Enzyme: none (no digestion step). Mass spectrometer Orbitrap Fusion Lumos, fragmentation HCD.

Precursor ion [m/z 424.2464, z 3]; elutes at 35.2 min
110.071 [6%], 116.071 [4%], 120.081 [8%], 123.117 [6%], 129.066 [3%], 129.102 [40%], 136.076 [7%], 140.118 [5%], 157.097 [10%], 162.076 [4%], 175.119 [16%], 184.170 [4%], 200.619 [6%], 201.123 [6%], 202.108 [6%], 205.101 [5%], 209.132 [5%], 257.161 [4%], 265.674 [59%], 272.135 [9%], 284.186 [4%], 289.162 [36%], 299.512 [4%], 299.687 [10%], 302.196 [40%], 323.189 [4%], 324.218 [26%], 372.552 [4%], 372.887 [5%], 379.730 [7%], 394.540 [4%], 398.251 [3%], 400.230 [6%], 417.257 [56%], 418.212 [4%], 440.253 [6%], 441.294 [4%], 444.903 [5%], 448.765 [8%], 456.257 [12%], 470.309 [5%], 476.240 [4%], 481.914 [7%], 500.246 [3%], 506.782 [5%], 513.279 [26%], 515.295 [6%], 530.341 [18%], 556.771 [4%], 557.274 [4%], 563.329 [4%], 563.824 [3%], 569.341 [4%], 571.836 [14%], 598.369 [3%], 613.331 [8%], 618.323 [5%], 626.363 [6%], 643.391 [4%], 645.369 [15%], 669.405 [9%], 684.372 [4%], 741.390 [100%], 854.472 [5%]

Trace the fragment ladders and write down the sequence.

The precursor ion at m/z 424.2464 carries charge 3+, so its neutral mass is 1269.717 Da.

Start at 19.018 (water plus a proton) and follow the y series from the C-terminus:
y1 175.119: +156.101 = R
y2 289.162: +114.043 = N
y3 417.257: +128.095 = K
y4 530.341: +113.084 = L/I
y5 645.369: +115.028 = D
Subtract the last y ion from the whole peptide (MH+): 625.36 = an unread stretch

b ions, from the N-terminus, starting at a proton (1.007):
b? 129.066: +128.059 = maybe Q, or A + G; order not shown
b? 398.251: +269.185 = maybe L/I + R; order not shown
b? 513.279: +115.028 = D
b? 626.363: +113.084 = L/I
b? 741.390: +115.027 = D
b? 854.472: +113.082 = L/I
Whole peptide (MH+, less water) minus the last b ion: 398.24 = an unread stretch

Reading, N- to C-terminus: (128.059 Da)(269.185 Da)DLDLKNR (unresolved stretches are given as masses). I and L are not distinguished.

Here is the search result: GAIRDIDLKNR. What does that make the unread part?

128.059 = GA (calculated 128.059)
269.185 = IR (calculated 269.185)
Whole peptide: calculated 1269.715 Da, measured 1269.717.

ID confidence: 99%
Interpreted peaks: 175.119 = y1 | 289.162 = y2 | 417.257 = y3 | 209.132 = y3++ | 530.341 = y4 | 265.674 = y4++ | 645.369 = y5 | 323.189 = y5++ | 379.730 = y6++ | 515.295 = y8++ | 571.836 = y9++ | 129.066 = b2 | 398.251 = b4 | 513.279 = b5 | 626.363 = b6 | 741.390 = b7 | 854.472 = b8 | 272.135 = y2-NH3 | 400.230 = y3-NH3 | 200.619 = y3-NH3++ | 257.161 = y4-NH3++ | 506.782 = y8-NH3++ | 563.329 = y9-NH3++ | 598.369 = a6 | 456.257 = internal AIRD | 500.246 = internal RDID